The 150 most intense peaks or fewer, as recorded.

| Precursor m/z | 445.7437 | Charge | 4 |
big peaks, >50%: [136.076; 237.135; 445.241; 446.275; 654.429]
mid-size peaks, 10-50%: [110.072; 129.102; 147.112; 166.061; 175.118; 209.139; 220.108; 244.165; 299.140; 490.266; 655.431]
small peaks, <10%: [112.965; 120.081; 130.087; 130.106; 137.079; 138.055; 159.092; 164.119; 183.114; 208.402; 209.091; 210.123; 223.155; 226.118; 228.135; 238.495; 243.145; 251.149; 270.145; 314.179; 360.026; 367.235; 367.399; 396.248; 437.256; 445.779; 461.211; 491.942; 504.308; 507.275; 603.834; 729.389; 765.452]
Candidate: NKAM[Oxidation]INLHIQKDNPK - 99%
Calculated monoisotopic mass: 1778.9461 Da
Mass error: -0.2 ppm
Backbone bonds with an ion: 8 of 14
Observed mass: 1778.946 Da
Identified fragments:
y1+ 147.112
y2+ 244.165
y6+ 729.389
y8++ 490.266
y10++ 603.834
b2+ 243.145
b3+ 314.179
b4+ 461.211
y1-H2O+ 129.102
y1-NH3+ 130.087
b2-NH3+ 226.118
immonium H 110.072
y1-H2O+ 13C 130.106

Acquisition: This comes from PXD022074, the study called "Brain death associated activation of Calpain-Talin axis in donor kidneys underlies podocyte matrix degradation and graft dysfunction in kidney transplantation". Taxonomy: Homo sapiens. Recorded for this sample: run type: fraction series; material: kidney cortex biopsy, pooled; fraction: gel slice 23. The protease used was trypsin. Spectrometer: Q Exactive HF.